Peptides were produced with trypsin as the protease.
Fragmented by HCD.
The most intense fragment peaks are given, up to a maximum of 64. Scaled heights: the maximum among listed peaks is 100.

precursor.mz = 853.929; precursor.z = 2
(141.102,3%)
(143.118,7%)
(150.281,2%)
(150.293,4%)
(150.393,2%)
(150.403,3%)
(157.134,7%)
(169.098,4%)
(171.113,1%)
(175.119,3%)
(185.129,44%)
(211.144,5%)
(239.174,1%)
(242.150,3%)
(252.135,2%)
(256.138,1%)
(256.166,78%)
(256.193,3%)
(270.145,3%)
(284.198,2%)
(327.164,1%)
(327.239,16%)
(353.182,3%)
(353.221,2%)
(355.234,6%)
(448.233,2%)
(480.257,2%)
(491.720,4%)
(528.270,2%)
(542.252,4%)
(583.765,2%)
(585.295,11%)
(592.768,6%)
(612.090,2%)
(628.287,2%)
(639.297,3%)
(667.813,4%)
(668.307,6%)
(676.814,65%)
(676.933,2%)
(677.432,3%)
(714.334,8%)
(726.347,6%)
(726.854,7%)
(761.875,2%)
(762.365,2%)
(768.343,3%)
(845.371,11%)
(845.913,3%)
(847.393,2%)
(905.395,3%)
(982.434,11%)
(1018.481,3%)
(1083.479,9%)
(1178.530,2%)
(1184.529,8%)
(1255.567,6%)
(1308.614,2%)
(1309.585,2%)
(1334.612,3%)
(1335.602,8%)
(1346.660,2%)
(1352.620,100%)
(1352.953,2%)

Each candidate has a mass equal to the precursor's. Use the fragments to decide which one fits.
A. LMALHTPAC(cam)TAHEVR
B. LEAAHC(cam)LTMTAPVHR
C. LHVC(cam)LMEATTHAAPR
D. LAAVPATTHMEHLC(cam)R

D
Matched b and y ion counts: 1 for A, 1 for B, 1 for C and 18 for D.

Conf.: 99%
Peak assignments:
m/z 175.119: y1
m/z 448.233: y3
m/z 585.295: y4
m/z 714.334: y5
m/z 845.371: y6
m/z 982.434: y7
m/z 491.720: y7^2
m/z 1083.479: y8
m/z 1184.529: y9
m/z 592.768: y9^2
m/z 1255.567: y10
m/z 628.287: y10^2
m/z 1352.620: y11
m/z 676.814: y11^2
m/z 726.347: y12^2
m/z 185.129: b2
m/z 256.166: b3
m/z 355.234: b4
m/z 583.765: y9-H2O^2
m/z 1334.612: y11-H2O
m/z 1335.602: y11-NH3
m/z 667.813: y11-H2O^2
m/z 157.134: a2
m/z 327.239: a4
m/z 141.102: internal PA-CO
m/z 143.118: internal AV-CO
m/z 169.098: internal PA
m/z 171.113: internal AV
m/z 242.150: internal AAV
m/z 252.135: internal PAT-H2O
m/z 270.145: internal PAT
m/z 726.854: y12^2+i